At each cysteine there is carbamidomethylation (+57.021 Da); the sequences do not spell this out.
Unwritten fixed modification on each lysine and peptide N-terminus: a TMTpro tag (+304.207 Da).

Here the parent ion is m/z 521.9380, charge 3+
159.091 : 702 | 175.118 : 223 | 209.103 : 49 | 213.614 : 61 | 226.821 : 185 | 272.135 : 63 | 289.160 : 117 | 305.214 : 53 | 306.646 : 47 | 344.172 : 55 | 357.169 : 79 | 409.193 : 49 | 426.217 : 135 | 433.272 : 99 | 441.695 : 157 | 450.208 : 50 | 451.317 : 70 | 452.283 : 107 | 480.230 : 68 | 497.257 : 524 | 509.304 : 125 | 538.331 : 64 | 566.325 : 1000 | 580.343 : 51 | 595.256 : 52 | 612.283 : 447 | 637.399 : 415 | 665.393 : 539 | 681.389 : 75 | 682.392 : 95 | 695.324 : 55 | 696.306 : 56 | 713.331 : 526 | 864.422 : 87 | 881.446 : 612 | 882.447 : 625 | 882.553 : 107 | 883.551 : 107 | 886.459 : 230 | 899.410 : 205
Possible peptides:
1. FGGVWTDAHNR, probability 99%
Mods: only the fixed ones
Molecular formula: C64[13C]7H103N19[15N]2O19
Calculated monoisotopic mass: 1562.7915 Da
Mass error: +0.5 ppm
Matched intensity: 71%
Bonds covered: 10 of 10
Species: Bdellovibrio bacteriovorus
Marked peaks: 159.091 [imm(W)], 175.118 [y1], 209.103 [int AH], 213.614 [y3^2+], 272.135 [y2-17], 289.160 [y2], 305.214 [cleaved tag], 306.646 [y5^2+], 357.169 [y6^2+], 409.193 [y3-17], 426.217 [y3], 441.695 [y7-17^2+], 450.208 [y7^2+], 452.283 [b1], 480.230 [y4-17], 497.257 [y4], 509.304 [b2], 538.331 [a3], 566.325 [b3], 595.256 [y5-17], 612.283 [y5], 637.399 [a4], 665.393 [b4], 695.324 [y6-18], 696.306 [y6-17], 713.331 [y6], 899.410 [y7]

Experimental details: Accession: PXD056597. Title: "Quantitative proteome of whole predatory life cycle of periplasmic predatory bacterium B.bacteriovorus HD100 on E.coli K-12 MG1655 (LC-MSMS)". The biological source of the sample is Bdellovibrio bacteriovorus HD100. Experimental condition: strain: HD100 and K-12 MG1655; material: cell pellet; genotype: wild type; medium: Ca/HEPES buffer. Enzymatic digestion was performed using trypsin. Spectra from Orbitrap Fusion Lumos.